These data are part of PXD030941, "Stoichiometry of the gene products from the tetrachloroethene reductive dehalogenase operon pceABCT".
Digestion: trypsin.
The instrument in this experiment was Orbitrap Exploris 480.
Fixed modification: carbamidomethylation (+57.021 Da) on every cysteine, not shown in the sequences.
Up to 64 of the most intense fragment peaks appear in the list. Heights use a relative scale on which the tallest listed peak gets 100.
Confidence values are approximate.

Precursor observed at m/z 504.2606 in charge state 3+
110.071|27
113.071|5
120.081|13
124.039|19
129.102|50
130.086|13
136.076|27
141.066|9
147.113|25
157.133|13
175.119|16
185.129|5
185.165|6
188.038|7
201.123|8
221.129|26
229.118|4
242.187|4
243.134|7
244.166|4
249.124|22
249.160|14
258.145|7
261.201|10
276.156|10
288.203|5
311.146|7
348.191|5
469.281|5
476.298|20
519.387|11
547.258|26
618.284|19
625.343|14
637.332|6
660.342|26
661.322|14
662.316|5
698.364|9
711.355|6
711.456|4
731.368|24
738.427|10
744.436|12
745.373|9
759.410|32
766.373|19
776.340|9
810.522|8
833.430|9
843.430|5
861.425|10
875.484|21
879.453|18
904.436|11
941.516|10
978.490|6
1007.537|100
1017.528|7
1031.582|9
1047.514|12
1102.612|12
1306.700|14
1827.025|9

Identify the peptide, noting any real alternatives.
GM[+15.9949]GFAGVHIGGHNIK (fairly confident)

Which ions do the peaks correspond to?
110.071: Imm-H
120.081: Imm-F
129.102: y1-H2O
130.086: y1-NH3
141.066: b2-CH4SO
147.113: y1
242.187: y2-H2O
625.343: y6
738.427: y7
875.484: y8
879.453: b10-CH4SO
1031.582: y10
1102.612: y11
1306.700: y13

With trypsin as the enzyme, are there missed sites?
None were missed.

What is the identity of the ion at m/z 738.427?
m/z: 738.427 | Ion: y7 | Description: the last 7 residues (IGGHNIK), charge 1+